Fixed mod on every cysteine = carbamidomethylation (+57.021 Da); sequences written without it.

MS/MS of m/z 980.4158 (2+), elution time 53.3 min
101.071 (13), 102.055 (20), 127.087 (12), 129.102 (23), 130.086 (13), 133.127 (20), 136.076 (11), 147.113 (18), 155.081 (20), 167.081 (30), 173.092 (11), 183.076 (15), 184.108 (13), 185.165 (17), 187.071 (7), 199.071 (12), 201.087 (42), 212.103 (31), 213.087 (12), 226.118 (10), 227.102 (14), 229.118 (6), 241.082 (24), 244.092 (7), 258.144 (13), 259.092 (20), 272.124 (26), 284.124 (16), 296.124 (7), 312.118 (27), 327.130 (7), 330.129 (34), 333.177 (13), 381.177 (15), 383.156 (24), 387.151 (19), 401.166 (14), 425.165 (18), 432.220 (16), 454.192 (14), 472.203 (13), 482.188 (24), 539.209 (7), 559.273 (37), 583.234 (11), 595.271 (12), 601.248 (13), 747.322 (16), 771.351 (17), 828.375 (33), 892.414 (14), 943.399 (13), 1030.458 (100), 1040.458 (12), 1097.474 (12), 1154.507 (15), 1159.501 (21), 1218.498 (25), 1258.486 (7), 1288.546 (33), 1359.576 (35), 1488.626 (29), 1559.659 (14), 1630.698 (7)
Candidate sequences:
1. EAEAAEAEEPWGEEAREG (99%)
Molecular formula: C81H118N22O35; Precursor error: +2.1 ppm; Explained intensity: 51%; Backbone bonds with an ion: 10 of 17; From protein: Menin (MEN1, O00255); Protein positions: 461-478
Identified fragments:
a1	102.055
a2	173.092
b2-H2O	183.076
y2-H2O	187.071
b2	201.087
internal EP	227.102
internal EE-H2O	241.082
internal EE	259.092
internal AEA	272.124
b3-H2O	312.118
b3	330.129
b4-H2O	383.156
internal GEEA	387.151
b4	401.166
y4	432.220
b5-H2O	454.192
b5	472.203
b6-H2O	583.234
b6	601.248
y7	747.322
y9	1030.458
y10	1159.501
y11	1288.546
y12	1359.576
y13	1488.626
y14	1559.659
y15	1630.698

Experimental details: The sample was prepared from Homo sapiens. Experimental condition: material: T lymphocyte nuclei; extract: TiO2 phosphopeptide enrichment; silac mix: resting vs IL-2 stimulated 5 min. Peptide fragmentation: HCD.